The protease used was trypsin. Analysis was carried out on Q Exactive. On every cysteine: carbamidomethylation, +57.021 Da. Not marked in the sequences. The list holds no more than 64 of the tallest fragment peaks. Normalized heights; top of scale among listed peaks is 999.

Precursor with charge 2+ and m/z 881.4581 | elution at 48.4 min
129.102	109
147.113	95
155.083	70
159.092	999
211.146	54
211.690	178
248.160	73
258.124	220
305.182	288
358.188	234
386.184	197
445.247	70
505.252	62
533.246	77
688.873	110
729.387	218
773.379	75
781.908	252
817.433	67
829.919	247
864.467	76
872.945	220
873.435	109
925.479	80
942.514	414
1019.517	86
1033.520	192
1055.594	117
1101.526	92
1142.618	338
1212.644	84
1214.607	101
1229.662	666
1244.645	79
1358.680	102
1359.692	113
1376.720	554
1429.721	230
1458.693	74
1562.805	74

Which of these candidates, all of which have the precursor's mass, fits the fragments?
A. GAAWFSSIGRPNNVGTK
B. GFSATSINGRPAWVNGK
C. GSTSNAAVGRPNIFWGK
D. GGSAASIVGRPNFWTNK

A
b and y ions matched to peaks: 17 for A, 1 for B, 1 for C and 2 for D.

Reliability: 99%
Labelled peaks: 147.11 (y(1)+ +K) | 248.16 (y(2)+ +T) | 305.18 (y(3)+ +G) | 729.39 (y(7)+) | 942.51 (y(9)+ +GR) | 1055.59 (y(10)+ +I) | 1142.62 (y(11)+ +S) | 1229.66 (y(12)+ +S) | 1376.72 (y(13)+ +F) | 688.87 (y(13)++) | 1562.81 (y(14)+ +W) | 781.91 (y(14)++) | 817.43 (y(15)++ +A) | 386.18 (b(4)+) | 533.25 (b(5)+ +F) | 1033.52 (b(10)+) | 1358.68 (b(13)+ +PNN) | 129.10 (y(1)-H2O+) | 925.48 (y(9)-NH3+) | 1212.64 (y(12)-NH3+) | 1359.69 (y(13)-NH3+) | 358.19 (a(4)+) | 505.25 (a(5)+) | 872.95 (precursor-NH3++) | 258.12 (internal AW) | 159.09 (imm(W))